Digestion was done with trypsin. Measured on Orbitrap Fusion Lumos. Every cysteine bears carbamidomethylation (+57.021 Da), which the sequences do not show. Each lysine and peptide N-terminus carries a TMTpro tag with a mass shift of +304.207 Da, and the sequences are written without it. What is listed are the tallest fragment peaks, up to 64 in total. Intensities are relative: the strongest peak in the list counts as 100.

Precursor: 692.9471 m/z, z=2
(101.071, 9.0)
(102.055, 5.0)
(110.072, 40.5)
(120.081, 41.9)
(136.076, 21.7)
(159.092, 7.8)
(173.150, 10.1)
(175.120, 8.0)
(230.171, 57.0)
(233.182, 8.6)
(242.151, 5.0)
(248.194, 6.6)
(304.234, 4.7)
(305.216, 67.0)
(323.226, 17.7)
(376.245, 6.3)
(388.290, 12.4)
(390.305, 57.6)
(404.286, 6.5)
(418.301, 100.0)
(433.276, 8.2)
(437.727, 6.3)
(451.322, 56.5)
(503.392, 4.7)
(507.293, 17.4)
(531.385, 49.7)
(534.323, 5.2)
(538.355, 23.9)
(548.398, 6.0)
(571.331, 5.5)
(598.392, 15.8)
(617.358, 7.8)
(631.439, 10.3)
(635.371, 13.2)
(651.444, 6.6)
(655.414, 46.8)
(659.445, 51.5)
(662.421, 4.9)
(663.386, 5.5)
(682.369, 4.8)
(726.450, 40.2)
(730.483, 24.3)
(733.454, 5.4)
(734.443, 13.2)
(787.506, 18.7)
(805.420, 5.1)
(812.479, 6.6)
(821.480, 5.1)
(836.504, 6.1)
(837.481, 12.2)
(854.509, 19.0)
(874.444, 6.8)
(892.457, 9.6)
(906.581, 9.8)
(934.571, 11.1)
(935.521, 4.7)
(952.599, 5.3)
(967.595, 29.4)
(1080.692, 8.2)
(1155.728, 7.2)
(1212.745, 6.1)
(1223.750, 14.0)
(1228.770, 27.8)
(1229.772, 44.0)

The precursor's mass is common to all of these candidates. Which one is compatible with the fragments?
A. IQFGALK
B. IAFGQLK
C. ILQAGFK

C; ILQAGFK. Matched b and y ions per candidate: 5 for A, 5 for B and 12 for C.

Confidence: 99%
Matched peaks: 418.301: b1 | 305.216: cleaved tag | 390.305: a1 | 451.322: y1 | 659.445: b3 | 531.385: b2 | 655.414: y3 | 120.081: imm(F) | 726.450: y4 | 967.595: y6 | 730.483: b4 | 854.509: y5 | 787.506: b5 | 598.392: y2 | 837.481: y5-NH3 | 934.571: b6 | 906.581: a6 | 101.071: imm(Q) | 242.151: internal LQ | 503.392: a2